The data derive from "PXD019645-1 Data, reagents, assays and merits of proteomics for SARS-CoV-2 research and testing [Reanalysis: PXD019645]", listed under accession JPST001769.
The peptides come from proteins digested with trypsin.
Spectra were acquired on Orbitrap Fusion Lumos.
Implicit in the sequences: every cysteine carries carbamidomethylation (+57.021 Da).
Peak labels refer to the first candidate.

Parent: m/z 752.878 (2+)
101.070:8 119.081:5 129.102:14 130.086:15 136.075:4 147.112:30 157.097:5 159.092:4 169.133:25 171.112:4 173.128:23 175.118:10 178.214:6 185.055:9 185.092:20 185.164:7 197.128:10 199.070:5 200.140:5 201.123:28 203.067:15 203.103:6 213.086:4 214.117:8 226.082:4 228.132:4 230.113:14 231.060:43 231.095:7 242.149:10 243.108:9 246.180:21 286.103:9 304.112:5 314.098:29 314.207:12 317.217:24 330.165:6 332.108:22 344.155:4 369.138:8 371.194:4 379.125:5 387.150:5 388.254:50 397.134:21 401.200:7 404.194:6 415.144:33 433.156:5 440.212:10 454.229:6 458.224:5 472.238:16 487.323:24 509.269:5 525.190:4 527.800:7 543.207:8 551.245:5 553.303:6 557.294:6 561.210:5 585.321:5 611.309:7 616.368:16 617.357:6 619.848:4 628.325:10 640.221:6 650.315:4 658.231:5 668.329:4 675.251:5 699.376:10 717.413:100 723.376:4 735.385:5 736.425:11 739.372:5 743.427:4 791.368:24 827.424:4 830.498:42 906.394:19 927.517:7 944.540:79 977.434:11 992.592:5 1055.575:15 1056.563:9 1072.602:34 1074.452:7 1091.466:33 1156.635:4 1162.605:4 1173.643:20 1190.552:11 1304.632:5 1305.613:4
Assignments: 147.11 -> y1, 246.18 -> y2, 317.22 -> y3, 388.25 -> y4, 487.32 -> y5, 616.37 -> y6, 717.41 -> y7, 830.50 -> y8, 944.54 -> y9, 1072.60 -> y10, 1173.64 -> y11, 231.06 -> b2, 332.11 -> b3, 433.16 -> b4, 561.21 -> b5, 675.25 -> b6, 129.10 -> y1-H2O, 130.09 -> y1-NH3, 927.52 -> y9-NH3, 1055.58 -> y10-NH3, 527.80 -> y10-H2O++, 314.10 -> b3-H2O, 415.14 -> b4-H2O, 543.21 -> b5-H2O, 658.23 -> b6-NH3, 203.07 -> a2, 304.11 -> a3, 171.11 -> internal VA, 185.09 -> internal TT-H2O, 200.14 -> internal NI-CO, 203.10 -> internal TT, 213.09 -> internal TE-H2O, 228.13 -> internal NI, 230.11 -> internal TQ, 231.10 -> internal TE, 242.15 -> internal VAA, 243.11 -> internal QN, 330.17 -> internal TEV, 344.16 -> internal TQN, 371.19 -> internal EVAA, 401.20 -> internal TEVA, 458.22 -> internal NITE, 101.07 -> imm Q
Likeliest peptide: DDTTQNITEVAAVK 99%
Modified residues: none | Molecular formula: C62H105N17O26 | Calculated mass: 1503.7417 Da | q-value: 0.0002